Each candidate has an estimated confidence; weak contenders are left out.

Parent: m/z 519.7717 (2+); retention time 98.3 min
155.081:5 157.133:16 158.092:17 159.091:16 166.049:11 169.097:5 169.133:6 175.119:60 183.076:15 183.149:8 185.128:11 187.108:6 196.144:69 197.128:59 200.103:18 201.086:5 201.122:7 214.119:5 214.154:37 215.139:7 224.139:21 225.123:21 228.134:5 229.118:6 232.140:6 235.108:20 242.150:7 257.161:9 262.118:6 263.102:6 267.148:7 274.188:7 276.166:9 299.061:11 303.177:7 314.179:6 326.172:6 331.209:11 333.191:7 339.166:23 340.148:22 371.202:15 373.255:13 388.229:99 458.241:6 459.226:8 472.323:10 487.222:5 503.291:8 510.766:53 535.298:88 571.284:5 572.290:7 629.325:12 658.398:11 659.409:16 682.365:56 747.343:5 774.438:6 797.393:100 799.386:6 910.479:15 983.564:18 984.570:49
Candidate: QLDFFGGVR
Confidence in the match: near certain
Next best: none
Elemental formula: C48H71N13O13
Matched intensity: 60%
Bond coverage: 8 of 8
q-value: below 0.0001
Source protein: Glycosyl transferase family 2 (SPOA0001, Q5LLM1)
Residues: 190-198
Taxon: Ruegeria pomeroyi
Peak labels:
| m/z | ion |
|---|---|
| 158.092 | y1-NH3 |
| 175.119 | y1 |
| 201.122 | internal-LD-CO |
| 214.119 | internal-GGV |
| 214.154 | a2 |
| 224.139 | b2-H2O |
| 225.123 | b2-NH3 |
| 229.118 | internal-LD |
| 235.108 | internal-DF-CO |
| 242.150 | b2 |
| 257.161 | y2-NH3 |
| 262.118 | internal-FGG |
| 263.102 | internal-DF |
| 274.188 | y2 |
| 314.179 | y3-NH3 |
| 331.209 | y3 |
| 339.166 | b3-H2O |
| 340.148 | b3-NH3 |
| 371.202 | y4-NH3 |
| 388.229 | y4 |
| 487.222 | b4-NH3 |
| 510.766 | parent-H2O 2+ |
| 535.298 | y5 |
| 682.365 | y6 |
| 747.343 | b7-H2O |
| 797.393 | y7 |
| 910.479 | y8 |

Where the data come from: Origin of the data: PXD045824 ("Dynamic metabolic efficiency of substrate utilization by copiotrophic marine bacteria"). Organisms in this study: Alteromonas macleodii and Ruegeria pomeroyi DSS-3. Experimental condition: strain: DSS-3; material: cells; medium: acetate. The peptides result from digestion with trypsin. The experiment used Orbitrap Fusion as its mass spectrometer.